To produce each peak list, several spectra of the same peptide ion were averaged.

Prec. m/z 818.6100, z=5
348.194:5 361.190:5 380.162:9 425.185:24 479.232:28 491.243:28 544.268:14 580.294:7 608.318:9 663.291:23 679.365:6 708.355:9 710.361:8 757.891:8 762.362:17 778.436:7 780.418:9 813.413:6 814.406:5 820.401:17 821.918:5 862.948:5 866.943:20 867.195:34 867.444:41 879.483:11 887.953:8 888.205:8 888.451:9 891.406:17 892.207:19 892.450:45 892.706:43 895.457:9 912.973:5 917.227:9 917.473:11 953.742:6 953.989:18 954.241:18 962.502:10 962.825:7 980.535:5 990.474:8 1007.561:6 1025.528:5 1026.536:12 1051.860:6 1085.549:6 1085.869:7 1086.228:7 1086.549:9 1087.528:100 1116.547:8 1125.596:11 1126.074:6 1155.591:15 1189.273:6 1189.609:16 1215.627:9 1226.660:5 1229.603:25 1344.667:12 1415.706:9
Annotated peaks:
348.194	internal-FVT
361.190	internal-NFV
425.185	b3
491.243	y4
544.268	y10(2+)
580.294	internal-PLTHM
608.318	y11(2+)
663.291	y6
679.365	internal-PLTHMV
708.355	y13(2+)
757.891	y14(2+)
762.362	y7
813.413	y15-17(2+)
821.918	y15(2+)
891.406	y8
895.457	y16(2+)
962.502	y26(3+)
962.825	y26(3+) iso1
990.474	y9
1051.860	y28(3+)
1085.549	y29(3+)
1085.869	y29(3+) iso1
1086.549	b19(2+)
1087.528	y10
1116.547	y20(2+)
1155.591	y31(3+)
1189.273	y32(3+)
1189.609	y32(3+) iso1
1215.627	y11
1229.603	y22(2+)
1344.667	y12
1415.706	y13
Likeliest peptide: YNFVTPLTHMVVTKPEGQEQFQVAEKPVEVGDGMQR
Est. probability: 0.99
Alternatives: none in contention
Modifications: none | Formula: C181H282N48O56S2 | Monoisotopic mass: 4088.0136 Da | Explained intensity: 50% | Cleavages seen: 21 of 35 | Organism: Mus musculus | Order taken from the database: Y1-F3, P6-L7, H9-M10, V11-K14, P15-E16, G17-E19, G31-D32, G33-R36

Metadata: The specimen is from Mus musculus. The experiment used HCD for fragmentation.